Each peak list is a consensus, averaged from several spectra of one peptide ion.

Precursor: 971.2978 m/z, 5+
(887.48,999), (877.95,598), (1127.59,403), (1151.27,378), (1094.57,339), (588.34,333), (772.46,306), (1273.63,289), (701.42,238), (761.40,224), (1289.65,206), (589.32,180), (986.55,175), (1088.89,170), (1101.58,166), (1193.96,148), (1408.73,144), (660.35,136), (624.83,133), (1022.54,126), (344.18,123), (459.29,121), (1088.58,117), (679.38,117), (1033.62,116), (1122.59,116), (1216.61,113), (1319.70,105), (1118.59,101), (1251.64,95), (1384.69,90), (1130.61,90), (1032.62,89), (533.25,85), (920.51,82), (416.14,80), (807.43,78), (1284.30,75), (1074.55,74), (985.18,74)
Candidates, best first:
1) VLESLHGALAADAALLSAAERQAIDDAAAHLSEVAQGDDVDAIEQAIK (prob. 0.90)
Modified residues: none
Formula: C207H339N59O75
Share of listed intensity explained: 66%
Residues whose order the peaks leave open: V1-H6, G7-A8, A10-D12, L15-L31, S32-V34, Q45-K48
Fragment matches: 416.14 [int. QGDD] | 459.29 [y4] | 588.34 [y5] | 589.32 [b12^2+] | 624.83 [b13^2+] | 660.35 [b14^2+] | 679.38 [b6] | 701.42 [y6] | 772.46 [y7] | 807.43 [b8] | 887.48 [y8] | 920.51 [b9] | 986.55 [y9] | 1022.54 [b31^3+] | 1101.58 [y10] | 1127.59 [b34^3+] | 1151.27 [b35^3+] | 1193.96 [b36^3+] | 1216.61 [y11] | 1273.63 [y12] | 1289.65 [b39^3+] | 1319.70 [b14] | 1384.69 [b42^3+]

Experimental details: Sample source (organism): Escherichia coli. Peptides were fragmented with HCD.